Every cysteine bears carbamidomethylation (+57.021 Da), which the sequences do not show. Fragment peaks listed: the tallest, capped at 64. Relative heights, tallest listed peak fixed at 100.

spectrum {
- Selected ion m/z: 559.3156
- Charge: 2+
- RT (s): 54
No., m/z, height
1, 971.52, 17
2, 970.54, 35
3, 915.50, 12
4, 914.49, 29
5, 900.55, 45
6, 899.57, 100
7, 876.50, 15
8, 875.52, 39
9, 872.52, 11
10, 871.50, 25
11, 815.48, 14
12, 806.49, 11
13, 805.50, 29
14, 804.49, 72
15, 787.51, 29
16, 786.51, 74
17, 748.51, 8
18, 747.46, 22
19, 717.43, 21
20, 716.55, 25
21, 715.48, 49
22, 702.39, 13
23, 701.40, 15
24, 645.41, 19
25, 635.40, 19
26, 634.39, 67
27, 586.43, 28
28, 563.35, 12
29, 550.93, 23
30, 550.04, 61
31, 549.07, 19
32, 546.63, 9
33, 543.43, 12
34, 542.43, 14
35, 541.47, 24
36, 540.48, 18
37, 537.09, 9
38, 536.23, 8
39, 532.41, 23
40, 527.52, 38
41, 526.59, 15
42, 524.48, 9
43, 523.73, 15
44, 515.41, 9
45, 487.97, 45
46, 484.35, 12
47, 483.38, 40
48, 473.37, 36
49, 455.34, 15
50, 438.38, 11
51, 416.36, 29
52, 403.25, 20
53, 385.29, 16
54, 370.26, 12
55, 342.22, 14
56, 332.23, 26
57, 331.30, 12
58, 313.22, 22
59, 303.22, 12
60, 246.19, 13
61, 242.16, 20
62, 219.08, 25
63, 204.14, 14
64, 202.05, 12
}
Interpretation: AM[+15.9949]LAELGLVGK, uncertain; or AM[+15.9949]LAEIGLVGK, uncertain
These differ only by I and L, which have the same mass.
Measured neutral mass: 1116.617 Da
Identified fragments, taking the likeliest candidate: 204.14 = y2 | 303.22 = y3 | 416.36 = y4 | 473.37 = y5 | 586.43 = y6 | 715.48 = y7 | 786.51 = y8 | 899.57 = y9 | 219.08 = b2 | 332.23 = b3 | 403.25 = b4 | 532.41 = b5 | 645.41 = b6 | 815.48 = b8 | 914.49 = b9 | 550.04 = precursor-H2O²⁺ | 716.55 = y7+i | 787.51 = y8+i | 900.55 = y9+i | 915.50 = b9+i

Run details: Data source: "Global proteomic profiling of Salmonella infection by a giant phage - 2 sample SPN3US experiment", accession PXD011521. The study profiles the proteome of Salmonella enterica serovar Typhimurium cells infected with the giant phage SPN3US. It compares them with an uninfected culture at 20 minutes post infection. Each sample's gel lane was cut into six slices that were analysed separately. The enzyme used for digestion was trypsin. Measurements were performed with LTQ Orbitrap Velos as the instrument. Fragment masses are of low resolution, good to about 0.5 m/z.